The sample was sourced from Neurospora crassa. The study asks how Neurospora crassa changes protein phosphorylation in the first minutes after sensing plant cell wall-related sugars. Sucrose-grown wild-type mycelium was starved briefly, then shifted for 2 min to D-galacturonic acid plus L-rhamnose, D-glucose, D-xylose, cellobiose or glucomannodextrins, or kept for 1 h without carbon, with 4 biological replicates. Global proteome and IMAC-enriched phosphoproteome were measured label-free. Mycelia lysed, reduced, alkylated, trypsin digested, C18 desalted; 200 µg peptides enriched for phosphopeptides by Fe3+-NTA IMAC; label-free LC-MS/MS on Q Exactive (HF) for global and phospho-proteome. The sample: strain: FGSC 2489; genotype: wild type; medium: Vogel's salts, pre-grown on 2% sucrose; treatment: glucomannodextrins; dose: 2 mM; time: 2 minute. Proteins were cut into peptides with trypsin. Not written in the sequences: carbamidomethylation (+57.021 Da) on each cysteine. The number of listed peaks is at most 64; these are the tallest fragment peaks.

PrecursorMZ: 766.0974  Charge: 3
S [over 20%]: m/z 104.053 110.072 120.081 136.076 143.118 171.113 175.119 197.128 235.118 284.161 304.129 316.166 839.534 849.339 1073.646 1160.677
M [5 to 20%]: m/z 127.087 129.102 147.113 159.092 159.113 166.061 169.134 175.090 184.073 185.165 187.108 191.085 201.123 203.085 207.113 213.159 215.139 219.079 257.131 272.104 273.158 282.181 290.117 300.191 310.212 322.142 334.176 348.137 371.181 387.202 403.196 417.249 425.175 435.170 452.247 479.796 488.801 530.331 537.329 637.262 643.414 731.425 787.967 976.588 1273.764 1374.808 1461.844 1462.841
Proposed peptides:
1) VAMSFSVLSTISPHPVLILER | 99%
Calculated mass: 2295.2661 Da
Precursor mass error: +1.9 ppm
Explained intensity: 78%
Bond coverage: 13 of 20
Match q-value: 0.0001
Protein: Pentafunctional AROM polypeptide (aro-1, Q8X071)
Position in protein: 794-814
Protein's organism: Neurospora crassa
Observed mass: 2295.270 Da
Order taken from the database: V1-A2, M3-V7, P15-V16, L19-E20
Marked peaks:
175.119	y1+ +R
417.249	y3+ +LE
530.331	y4+ +I
643.414	y5+ +L
839.534	y7+ +PV
976.588	y8+ +H
488.801	y8++
1073.646	y9+ +P
537.329	y9++
1160.677	y10+ +S
1273.764	y11+ +I
1374.808	y12+ +T
1461.844	y13+ +S
731.425	y13++
787.967	y14++ +L
171.113	b2+ +VA
479.796	y8-H2O++
143.118	a2+
159.113	internal SV-CO
169.134	internal PV-CO
175.090	internal AM-CO
185.165	internal VL-CO
187.108	internal SV
191.085	internal MS-CO
197.128	internal PV
201.123	internal LS
203.085	internal AM
213.159	internal VL
215.139	internal TI
219.079	internal MS
235.118	internal PH
272.104	internal AMS-H2O
282.181	internal SVL-H2O
290.117	internal AMS
300.191	internal SVL
304.129	internal SFS-H2O
310.212	internal PVL
316.166	internal FSV-H2O
322.142	internal SFS
334.176	internal FSV
104.053	imm M
110.072	imm H
120.081	imm F
1462.841	y13+ 13C